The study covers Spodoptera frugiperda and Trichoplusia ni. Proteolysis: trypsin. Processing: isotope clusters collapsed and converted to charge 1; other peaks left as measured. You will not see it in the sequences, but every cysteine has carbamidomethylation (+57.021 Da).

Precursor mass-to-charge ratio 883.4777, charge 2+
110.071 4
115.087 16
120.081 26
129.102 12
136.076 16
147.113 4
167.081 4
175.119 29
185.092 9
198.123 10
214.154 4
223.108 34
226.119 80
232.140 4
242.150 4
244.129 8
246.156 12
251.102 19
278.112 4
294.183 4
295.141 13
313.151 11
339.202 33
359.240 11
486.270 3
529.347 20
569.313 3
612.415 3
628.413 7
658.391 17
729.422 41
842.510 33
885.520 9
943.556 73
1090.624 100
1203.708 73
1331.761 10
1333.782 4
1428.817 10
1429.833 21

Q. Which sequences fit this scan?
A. SYSPQLFTLAEAVLAR (confidence 99%)

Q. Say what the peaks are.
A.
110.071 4 ?
115.087 16 ?
120.081 26 immonium F
129.102 12 ?
136.076 16 immonium Y
147.113 4 ?
167.081 4 internal-SP-H2O
175.119 29 y1
185.092 9 internal-SP
198.123 10 internal-PQ-CO
214.154 4 internal-QL-CO
223.108 34 a2
226.119 80 internal-PQ
232.140 4 ?
242.150 4 internal-QL
244.129 8 ?
246.156 12 y2
251.102 19 b2
278.112 4 ?
294.183 4 ?
295.141 13 internal-SPQ-H2O
313.151 11 internal-SPQ
339.202 33 internal-PQL
359.240 11 y3
486.270 3 internal-PQLF
529.347 20 y5
569.313 3 ?
612.415 3 ?
628.413 7 ?
658.391 17 y6
729.422 41 y7
842.510 33 y8
885.520 9 ?
943.556 73 y9
1090.624 100 y10
1203.708 73 y11
1331.761 10 y12
1333.782 4 ?
1428.817 10 y13
1429.833 21 ?

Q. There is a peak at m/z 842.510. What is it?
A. m/z 842.510 is y8: the last 8 residues (LAEAVLAR), charge 1+.

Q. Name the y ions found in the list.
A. y1, y2, y3, y5, y6, y7, y8, y9, y10, y11, y12 and y13.